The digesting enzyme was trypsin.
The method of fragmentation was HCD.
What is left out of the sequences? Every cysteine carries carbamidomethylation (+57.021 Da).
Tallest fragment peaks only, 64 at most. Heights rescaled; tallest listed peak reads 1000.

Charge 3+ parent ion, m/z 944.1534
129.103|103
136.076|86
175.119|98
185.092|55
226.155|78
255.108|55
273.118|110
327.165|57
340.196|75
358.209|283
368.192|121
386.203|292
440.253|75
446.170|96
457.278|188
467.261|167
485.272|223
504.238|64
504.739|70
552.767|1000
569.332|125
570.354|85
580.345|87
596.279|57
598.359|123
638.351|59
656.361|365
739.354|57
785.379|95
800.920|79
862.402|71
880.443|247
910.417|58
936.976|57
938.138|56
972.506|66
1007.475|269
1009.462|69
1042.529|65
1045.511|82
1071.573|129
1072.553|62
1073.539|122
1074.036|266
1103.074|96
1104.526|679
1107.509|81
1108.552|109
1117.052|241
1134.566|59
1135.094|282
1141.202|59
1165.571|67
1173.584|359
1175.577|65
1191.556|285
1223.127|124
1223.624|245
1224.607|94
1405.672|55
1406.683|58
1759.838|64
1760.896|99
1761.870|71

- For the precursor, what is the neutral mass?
  2829.438 Da, from (m/z − 1.00728) × 3.

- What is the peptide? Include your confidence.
  AGSGLVLSGSEIPKETLSPPGNGCAIYR
ID confidence: confident

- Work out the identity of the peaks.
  {"imm(Y)": 136.076, "y1": 175.119, "internal-SP": 185.092, "internal-PK": 226.155, "b4-H2O": 255.108, "b4": 273.118, "a5": 358.209, "b5-H2O": 368.192, "b5": 386.203, "a6": 457.278, "b6-H2O": 467.261, "b6": 485.272, "y9²⁺": 504.238, "y9²⁺ M+1": 504.739, "y10²⁺": 552.767, "internal-PKETL": 569.332, "b7-H2O": 580.345, "y11²⁺": 596.279, "b7": 598.359, "internal-PKETLS": 656.361, "y6": 739.354, "y16²⁺": 880.443, "y8": 910.417, "y17²⁺": 936.976, "precursor-H2O³⁺": 938.138, "y9": 1007.475, "b12": 1071.573, "y20²⁺": 1073.539, "y20²⁺ M+1": 1074.036, "y10": 1104.526, "y21-NH3²⁺": 1108.552, "y21²⁺": 1117.052, "y22²⁺": 1173.584, "y11": 1191.556, "y23²⁺": 1223.127, "y23²⁺ M+1": 1223.624, "y13": 1405.672, "y13 M+1": 1406.683}

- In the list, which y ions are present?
  y1, y6, y8, y9, y10, y11, y13, y16, y17, y20, y21, y22 and y23.

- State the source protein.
  BCL-6 corepressor (BCOR, Q6W2J9), residues 471 to 498.